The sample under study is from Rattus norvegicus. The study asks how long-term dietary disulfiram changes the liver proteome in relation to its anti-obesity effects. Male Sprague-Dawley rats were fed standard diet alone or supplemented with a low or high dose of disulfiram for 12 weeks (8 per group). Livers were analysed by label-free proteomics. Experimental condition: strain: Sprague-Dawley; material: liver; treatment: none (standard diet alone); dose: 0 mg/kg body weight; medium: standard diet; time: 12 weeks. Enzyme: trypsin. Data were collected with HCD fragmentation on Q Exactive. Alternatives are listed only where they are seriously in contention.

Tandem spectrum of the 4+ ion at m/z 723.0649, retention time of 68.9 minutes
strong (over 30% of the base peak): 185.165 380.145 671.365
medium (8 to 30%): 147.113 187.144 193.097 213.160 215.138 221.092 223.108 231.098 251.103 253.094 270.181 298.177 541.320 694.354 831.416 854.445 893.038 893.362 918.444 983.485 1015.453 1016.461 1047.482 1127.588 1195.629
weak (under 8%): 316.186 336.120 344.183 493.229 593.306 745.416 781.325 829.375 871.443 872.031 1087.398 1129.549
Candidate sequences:
#1 IVGYDDTDESHC[Carbamidomethyl]AEHIESHTLSM[Oxidation]AR, 90%
Modified residues: carbamidomethylation on C12 and oxidation on M23
Elemental formula: C118H181N35O46S2
Share of listed intensity explained: 39%
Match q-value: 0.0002
Source protein: Perilipin (Plin2, A0A8I6AJ35)
Position in protein: 319-343
Residues whose order the peaks leave open: I1-V2, Y4-D5, D6-H11, C12-I16, L21-R25
Peak identities: 185.165 a_2, 213.160 b_2, 270.181 b_3, 336.120 GYD internal, 593.306 y_5, 694.354 y_6, 781.325 y_20^3, 829.375 y_14^2, 831.416 y_7, 854.445 y_8-CH4SO, 893.038 y_23^3, 918.444 y_8, 983.485 y_9-CH4SO, 1047.482 y_9